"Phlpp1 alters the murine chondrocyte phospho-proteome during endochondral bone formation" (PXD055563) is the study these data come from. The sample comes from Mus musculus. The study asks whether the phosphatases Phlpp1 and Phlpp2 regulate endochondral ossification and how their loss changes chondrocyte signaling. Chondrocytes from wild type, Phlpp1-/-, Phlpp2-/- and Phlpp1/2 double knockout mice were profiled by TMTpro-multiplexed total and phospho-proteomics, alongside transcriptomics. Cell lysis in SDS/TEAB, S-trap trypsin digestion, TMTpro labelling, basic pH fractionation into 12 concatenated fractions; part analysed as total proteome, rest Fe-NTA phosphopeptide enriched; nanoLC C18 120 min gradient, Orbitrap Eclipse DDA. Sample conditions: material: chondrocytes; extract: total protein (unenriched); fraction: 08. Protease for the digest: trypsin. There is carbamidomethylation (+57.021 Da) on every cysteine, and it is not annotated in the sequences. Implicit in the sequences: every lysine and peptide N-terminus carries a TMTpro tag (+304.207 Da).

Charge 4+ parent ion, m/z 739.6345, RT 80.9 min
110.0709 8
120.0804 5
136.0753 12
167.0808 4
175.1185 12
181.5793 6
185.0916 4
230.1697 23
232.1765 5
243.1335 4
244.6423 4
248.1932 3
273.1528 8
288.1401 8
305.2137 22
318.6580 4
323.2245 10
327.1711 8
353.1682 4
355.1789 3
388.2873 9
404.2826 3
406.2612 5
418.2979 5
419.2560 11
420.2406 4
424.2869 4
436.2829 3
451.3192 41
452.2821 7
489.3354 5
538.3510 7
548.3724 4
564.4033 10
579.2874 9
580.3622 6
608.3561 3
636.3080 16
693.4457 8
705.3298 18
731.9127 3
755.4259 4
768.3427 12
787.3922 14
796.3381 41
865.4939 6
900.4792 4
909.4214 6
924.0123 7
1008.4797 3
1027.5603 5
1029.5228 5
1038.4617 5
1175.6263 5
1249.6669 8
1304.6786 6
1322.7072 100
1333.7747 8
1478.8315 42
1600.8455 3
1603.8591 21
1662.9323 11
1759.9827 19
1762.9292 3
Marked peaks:
ion	m/z
y1	451.3192
y2	564.4033
y8	1333.7747
y9 2+	731.9127
y11	1662.9323
y12	1759.9827
y13 2+	924.0123
b1	419.2560
b2	579.2874
b3	636.3080
b4	796.3381
b5	909.4214
b6	1038.4617
a4	768.3427
cleaved tag	305.2137
Likeliest peptide: NCGCLEASPSLEQLREENLK (98%)
Modified residues: only the fixed ones
Molecular formula: C111[13C]14H209N31[15N]4O42S2
Monoisotopic mass: 2954.5087 Da
Mass error: +0.1 ppm
Intensity explained: 33%
Backbone bonds with an ion: 13 of 19
Taxon: Mus musculus
Observed mass: 2954.509 Da
Order not fixed by the main ion series: S10-L11, Q13-N18
Probably mixed in: FYGDLEK, charge 2, m/z 740.42; its peaks: y2 580.3622, y3 693.4457, b4 787.3922, y5 865.4939, b5 900.4792, b6 1029.5228